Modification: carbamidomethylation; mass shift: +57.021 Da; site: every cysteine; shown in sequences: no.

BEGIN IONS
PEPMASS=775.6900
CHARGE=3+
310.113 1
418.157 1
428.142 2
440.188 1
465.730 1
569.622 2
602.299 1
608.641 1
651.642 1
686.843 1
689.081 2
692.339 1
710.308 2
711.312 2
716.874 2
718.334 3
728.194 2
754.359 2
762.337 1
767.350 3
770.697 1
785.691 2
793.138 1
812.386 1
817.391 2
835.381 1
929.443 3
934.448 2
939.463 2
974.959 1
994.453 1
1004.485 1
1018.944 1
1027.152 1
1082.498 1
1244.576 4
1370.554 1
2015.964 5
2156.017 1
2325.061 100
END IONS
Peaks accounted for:
b(3) 310.113
y(14)++ 686.843
b(7) 710.308
y(7) 718.334
y(8) 817.391
y(18)++ 929.443
y(13) 1244.576
y(20) 2015.964
p 2325.061
ID: GDHASLENEKPGTGDVCSAPAGR, 90%
Modifications: only the fixed ones | Calculated mass: 2324.0451 Da | Matched intensity: 73% | From protein: Raftlin (RFTN1, Q14699) | Observed mass: 2324.048 Da | Order taken from the database: G1-H3, A4-S5, L6-E7, N8-E9, P11-D15, C17-R23

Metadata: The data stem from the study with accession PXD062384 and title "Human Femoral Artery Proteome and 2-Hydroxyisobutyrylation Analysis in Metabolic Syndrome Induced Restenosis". Sample species: Homo sapiens. Protein cleavage by trypsin. Instrument of acquisition: timsTOF Pro. Note that fragments of known charge are reported as if singly charged.